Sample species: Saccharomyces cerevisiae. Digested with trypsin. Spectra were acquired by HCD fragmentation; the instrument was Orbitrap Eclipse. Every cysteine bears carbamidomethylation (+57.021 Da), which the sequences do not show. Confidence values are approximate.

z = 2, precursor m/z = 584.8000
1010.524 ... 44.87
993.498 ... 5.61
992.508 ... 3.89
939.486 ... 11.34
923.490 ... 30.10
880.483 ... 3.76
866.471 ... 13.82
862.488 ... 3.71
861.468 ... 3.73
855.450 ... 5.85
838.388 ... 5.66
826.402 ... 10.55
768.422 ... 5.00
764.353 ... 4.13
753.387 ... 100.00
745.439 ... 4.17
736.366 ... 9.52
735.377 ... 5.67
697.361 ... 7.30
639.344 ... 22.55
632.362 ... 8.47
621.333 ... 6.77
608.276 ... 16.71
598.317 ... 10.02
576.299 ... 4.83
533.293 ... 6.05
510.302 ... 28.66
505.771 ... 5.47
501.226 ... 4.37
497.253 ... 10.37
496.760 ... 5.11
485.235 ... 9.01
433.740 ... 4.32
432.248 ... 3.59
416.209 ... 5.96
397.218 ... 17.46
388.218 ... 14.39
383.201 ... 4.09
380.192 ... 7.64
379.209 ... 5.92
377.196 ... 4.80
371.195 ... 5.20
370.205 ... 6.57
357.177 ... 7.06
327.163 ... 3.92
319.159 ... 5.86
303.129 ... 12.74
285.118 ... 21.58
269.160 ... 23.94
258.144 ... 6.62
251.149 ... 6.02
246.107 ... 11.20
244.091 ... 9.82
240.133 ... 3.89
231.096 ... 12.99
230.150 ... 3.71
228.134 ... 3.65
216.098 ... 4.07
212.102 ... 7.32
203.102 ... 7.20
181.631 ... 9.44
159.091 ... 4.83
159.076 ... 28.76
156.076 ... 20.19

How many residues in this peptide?
Length: 11 residues.

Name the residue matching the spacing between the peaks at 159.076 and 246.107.
The observed gap, 87.031, agrees with the residue mass of serine (S), 87.032.

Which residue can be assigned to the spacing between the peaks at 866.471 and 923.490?
Measured gap 57.019 versus residue mass 57.021: a match to glycine (G).

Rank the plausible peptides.
1. SASGINELQLH 99%

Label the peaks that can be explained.
156.076 -> y1; 159.076 -> b2; 216.098 -> internal-ASG; 228.134 -> internal-IN; 240.133 -> internal-SGI-18; 244.091 -> internal-NE; 246.107 -> b3; 251.149 -> y2-18; 258.144 -> internal-SGI; 269.160 -> y2; 285.118 -> b4-18; 303.129 -> b4; 357.177 -> internal-INE; 377.196 -> y6^2+; 379.209 -> y3-18; 380.192 -> y3-17; 388.218 -> a5; 397.218 -> y3; 416.209 -> b5; 433.740 -> y7^2+; 485.235 -> internal-NELQ; 496.760 -> y9-18^2+; 497.253 -> y9-17^2+; 510.302 -> y4; 621.333 -> y5-18; 639.344 -> y5; 735.377 -> y6-18; 736.366 -> y6-17; 753.387 -> y6; 866.471 -> y7; 923.490 -> y8; 992.508 -> y9-18; 993.498 -> y9-17; 1010.524 -> y9

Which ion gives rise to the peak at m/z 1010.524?
It is y9 at m/z 1010.524: the last 9 residues (SGINELQLH), charge 1+.

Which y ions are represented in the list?
y1, y2, y3, y4, y5, y6, y7, y8 and y9.